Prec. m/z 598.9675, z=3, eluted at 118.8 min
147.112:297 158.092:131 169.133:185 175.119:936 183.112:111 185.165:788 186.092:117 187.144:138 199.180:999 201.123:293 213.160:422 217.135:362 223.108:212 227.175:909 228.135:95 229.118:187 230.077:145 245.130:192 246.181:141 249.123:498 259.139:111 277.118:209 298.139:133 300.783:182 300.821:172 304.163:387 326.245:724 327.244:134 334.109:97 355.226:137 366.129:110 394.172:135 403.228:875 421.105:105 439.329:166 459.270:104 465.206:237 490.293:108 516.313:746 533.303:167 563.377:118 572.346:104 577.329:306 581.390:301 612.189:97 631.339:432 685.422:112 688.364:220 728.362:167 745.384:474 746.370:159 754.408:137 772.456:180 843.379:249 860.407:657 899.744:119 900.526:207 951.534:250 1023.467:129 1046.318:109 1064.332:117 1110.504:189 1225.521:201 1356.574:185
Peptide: IIVIMDSYDNDLVER
Confidence: 99%
Also possible: none
PTMs: none | Formula: C78H127N19O27S | Theoretical neutral mass: 1793.8870 Da | Precursor error: -3.5 ppm | Intensity explained: 65% | Cleavages seen: 13 of 14 | Species: Rattus norvegicus | Precursor neutral mass: 1793.881 Da
Assigned peaks: 199.180 [a2] | 175.119 [y1] | 227.175 [b2] | 403.228 [y3] | 185.165 [int IV-CO] | 516.313 [y4] | 326.245 [b3] | 860.407 [y7] | 745.384 [y6] | 631.339 [y5] | 213.160 [int IV] | 304.163 [y2] | 217.135 [int IM-CO] | 201.123 [int DL-CO] | 843.379 [y7-NH3] | 1225.521 [y10] | 245.130 [int IM] | 1110.504 [y9] | 229.118 [int DL] | 1356.574 [y11] | 728.362 [y6-NH3] | 439.329 [b4] | 230.077 [int DN] | 754.408 [b7-H2O] | 158.092 [y1-NH3] | 1023.467 [y8] | 366.129 [int DSY] | 334.109 [int MDS]

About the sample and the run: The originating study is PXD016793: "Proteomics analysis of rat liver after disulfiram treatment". Sample source (organism): Rattus norvegicus. The sample: strain: Sprague-Dawley; material: liver; treatment: disulfiram; dose: 100 mg/kg body weight; medium: standard diet; time: 12 weeks. Digestion protease: trypsin. Data were collected with HCD fragmentation on Q Exactive.